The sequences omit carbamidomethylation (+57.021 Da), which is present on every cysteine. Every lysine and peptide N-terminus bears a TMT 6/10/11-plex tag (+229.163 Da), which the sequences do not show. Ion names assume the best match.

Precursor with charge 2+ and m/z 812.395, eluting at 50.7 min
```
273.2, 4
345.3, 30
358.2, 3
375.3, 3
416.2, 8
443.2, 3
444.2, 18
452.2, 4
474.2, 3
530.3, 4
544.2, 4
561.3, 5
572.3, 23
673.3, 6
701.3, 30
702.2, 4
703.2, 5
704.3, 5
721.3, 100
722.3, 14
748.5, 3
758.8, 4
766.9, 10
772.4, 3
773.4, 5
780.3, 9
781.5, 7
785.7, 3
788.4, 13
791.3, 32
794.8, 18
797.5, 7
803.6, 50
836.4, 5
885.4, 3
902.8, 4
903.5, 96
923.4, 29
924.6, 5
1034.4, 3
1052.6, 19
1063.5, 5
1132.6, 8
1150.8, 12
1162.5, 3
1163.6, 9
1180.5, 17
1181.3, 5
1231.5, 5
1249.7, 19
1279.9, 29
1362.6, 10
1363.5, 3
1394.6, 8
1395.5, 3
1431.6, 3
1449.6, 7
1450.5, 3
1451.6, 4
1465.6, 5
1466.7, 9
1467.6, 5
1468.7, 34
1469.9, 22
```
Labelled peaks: y3 = 375.3 | y4 = 474.2 | y5 = 561.3 | y6 = 721.3 | y7 = 836.4 | y8 = 923.4 | y9 = 1052.6 | y10 = 1180.5 | y11 = 1279.9 | b1 = 345.3 | b2 = 444.2 | b3 = 572.3 | b4 = 701.3 | b5 = 788.4 | b6 = 903.5 | b7 = 1063.5 | b9 = 1249.7 | b10 = 1362.6 | b11 = 1449.6 | y3-NH3 = 358.2 | y6-NH3 = 704.3 | y9-H2O = 1034.4 | y10-H2O = 1162.5 | y10-NH3 = 1163.6 | b6-H2O = 885.4 | b8-H2O = 1132.6 | b9-H2O = 1231.5 | b11-H2O = 1431.6 | a2 = 416.2 | a4 = 673.3 | parent-H2O^2 = 803.6 | b4+i = 702.2 | y6+i = 722.3 | y8+i = 924.6 | b10+i = 1363.5 | b11+i = 1450.5
Rank 1: DVQESDCSVLSR (prob. 99%)
Modifications: only the fixed ones; Molecular formula: C62[13C]4H111N18[15N]O26S; Monoisotopic mass: 1622.7773 Da; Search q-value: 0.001; Measured neutral mass: 1622.775 Da; Termini: one end was not made by the enzyme; Order not shown by the fragments: none

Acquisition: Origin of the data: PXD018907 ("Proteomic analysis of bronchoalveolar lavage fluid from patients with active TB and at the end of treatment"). The sample was obtained from Homo sapiens. BALF supernatant filtered, concentrated, albumin/IgG depleted, acetone precipitated, FASP trypsin digestion, TMT 10-plex labelling, pooled, C18 StageTip high-pH fractionation (10 fractions); nanoLC C18, Orbitrap Fusion Lumos, positive DDA SPS-MS3. Peptides were produced with trypsin as the protease. How were the spectra acquired? On Orbitrap Fusion Lumos, using CID. Expect fragment mass errors of up to 0.5 m/z.